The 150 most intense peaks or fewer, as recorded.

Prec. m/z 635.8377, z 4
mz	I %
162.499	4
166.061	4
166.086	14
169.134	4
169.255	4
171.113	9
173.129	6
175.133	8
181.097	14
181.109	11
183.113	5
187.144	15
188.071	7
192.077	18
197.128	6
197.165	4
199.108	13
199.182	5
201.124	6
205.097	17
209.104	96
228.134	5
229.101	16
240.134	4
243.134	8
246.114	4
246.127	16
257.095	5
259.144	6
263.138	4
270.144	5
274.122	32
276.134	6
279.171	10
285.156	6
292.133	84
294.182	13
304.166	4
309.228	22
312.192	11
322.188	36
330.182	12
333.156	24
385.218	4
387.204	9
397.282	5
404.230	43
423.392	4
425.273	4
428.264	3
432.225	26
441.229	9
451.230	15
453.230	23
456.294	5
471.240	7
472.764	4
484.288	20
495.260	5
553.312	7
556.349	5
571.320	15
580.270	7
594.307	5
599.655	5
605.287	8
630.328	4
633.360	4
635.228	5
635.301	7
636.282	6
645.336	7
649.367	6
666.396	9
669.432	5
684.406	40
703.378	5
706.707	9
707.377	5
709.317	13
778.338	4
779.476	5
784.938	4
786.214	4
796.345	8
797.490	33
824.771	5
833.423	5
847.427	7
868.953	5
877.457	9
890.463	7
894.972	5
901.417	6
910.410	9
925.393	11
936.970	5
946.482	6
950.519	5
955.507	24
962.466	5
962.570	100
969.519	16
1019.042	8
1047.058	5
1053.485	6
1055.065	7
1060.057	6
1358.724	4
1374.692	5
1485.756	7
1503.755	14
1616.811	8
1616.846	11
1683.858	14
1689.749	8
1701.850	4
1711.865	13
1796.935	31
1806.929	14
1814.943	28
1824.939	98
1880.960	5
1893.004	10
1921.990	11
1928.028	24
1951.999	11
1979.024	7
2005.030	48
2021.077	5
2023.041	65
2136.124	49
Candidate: AHIEEESEKKDKTSVLPTLIC[+57.0215]L
Probability correct: 99%
Modified residues: carbamidomethylation on C21
Molecular formula: C110H186N28O38S
Calculated mass: 2539.3204 Da
Matched intensity: 40%
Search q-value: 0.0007
Organism: Caenorhabditis elegans
Residues the ladder does not order: A1-H2, K10-V15, C21-L22
Annotated peaks: a2 (181.11) | b2 (209.10) | y2-H2O (274.12) | y2 (292.13) | internal LPT-H2O (294.18) | internal LPT (312.19) | b3 (322.19) | y3-H2O (387.20) | internal LPTL (425.27) | b4 (451.23) | b5 (580.27) | b6 (709.32) | b7-H2O (778.34) | b7 (796.35) | b15-H2O 2+ (847.43) | b8 (925.39) | b9 (1053.49) | b19-NH3 2+ (1060.06) | a15 (1683.86) | b15 (1711.87) | a16 (1796.94) | b16-H2O (1806.93) | b16 (1824.94) | b17 (1921.99) | b18-H2O (2005.03) | b18 (2023.04) | b19 (2136.12)

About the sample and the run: The biological material was derived from Caenorhabditis elegans. Experimental condition: strain: syp-4::ha(ie29); gfp::cosa-1(meIs8); genotype: HA-tagged SYP-4, GFP-tagged COSA-1; material: meiotic nuclei from germline; time: young adult (48 hours after L1); medium: peptone-enriched nematode growth medium with E. coli OP50; treatment: bait: anti-HA antibody (SYP-4::HA); extract: anti-HA immunoprecipitation, in-gel digestion. Proteolysis was carried out with chymotrypsin.